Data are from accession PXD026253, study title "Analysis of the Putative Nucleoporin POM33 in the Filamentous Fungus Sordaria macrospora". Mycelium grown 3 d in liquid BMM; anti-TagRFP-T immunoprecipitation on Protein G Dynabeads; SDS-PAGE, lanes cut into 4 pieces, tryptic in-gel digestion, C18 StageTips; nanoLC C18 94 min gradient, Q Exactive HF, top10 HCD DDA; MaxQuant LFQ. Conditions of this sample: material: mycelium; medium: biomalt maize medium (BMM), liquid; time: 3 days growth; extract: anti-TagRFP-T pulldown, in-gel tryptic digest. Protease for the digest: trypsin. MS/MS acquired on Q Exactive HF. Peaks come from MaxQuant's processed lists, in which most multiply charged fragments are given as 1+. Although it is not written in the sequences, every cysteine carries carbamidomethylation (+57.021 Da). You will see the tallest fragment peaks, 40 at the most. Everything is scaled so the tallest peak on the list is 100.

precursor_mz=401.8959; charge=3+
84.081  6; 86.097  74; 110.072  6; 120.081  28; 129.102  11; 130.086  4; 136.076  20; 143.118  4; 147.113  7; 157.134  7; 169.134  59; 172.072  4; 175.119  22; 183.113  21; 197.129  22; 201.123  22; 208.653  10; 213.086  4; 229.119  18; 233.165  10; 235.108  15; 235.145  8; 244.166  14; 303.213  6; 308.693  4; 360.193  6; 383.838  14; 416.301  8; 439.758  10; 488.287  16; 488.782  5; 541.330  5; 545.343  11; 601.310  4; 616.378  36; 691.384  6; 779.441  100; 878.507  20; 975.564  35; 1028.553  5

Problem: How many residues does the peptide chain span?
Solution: The peptide is 10 residues long.

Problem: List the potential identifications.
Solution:
  LDPVYAELKR (prob. 99%)

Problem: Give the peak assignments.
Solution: 175.119 y1 +R | 303.213 y2 +K | 416.301 y3 +L | 208.653 y3^2 | 545.343 y4 +E | 616.378 y5 +A | 308.693 y5^2 | 779.441 y6 +Y | 878.507 y7 +V | 439.758 y7^2 | 975.564 y8 +P | 488.287 y8^2 | 229.119 b2 +LD | 201.123 a2 | 169.134 PV-28 internal | 197.129 PV internal | 213.086 DP internal | 235.108 YA internal | 360.193 PVY internal | 84.081 imm(K-17) | 86.097 imm(L/I) | 136.076 imm(Y)